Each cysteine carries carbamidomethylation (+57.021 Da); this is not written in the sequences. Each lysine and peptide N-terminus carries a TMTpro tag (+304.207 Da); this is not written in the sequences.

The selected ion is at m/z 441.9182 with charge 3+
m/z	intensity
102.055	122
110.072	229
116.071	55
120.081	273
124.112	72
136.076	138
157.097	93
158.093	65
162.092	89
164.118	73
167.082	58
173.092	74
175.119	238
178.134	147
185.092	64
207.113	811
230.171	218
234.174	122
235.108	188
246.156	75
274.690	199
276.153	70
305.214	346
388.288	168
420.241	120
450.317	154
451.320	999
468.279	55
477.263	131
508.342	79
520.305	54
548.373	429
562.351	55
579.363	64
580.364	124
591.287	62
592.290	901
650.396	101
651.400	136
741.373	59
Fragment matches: 451.320 = y1 | 548.373 = y2 | 274.690 = y2^2 | 420.241 = b1 | 477.263 = b2 | 592.290 = b3 | 305.214 = intact tag
Putative peptide: DGDPSPK - 95%
PTMs: only the fixed ones
Calculated monoisotopic mass: 1322.7327 Da
Bond coverage: 5 of 6
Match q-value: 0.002
Observed mass: 1322.733 Da

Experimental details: Taxonomy: Arabidopsis thaliana. Recorded for this sample: material: seedlings; medium: MS solid medium. Proteins were cut into peptides with trypsin. The fragmentation method was HCD, and the measurements were made on Q Exactive HF.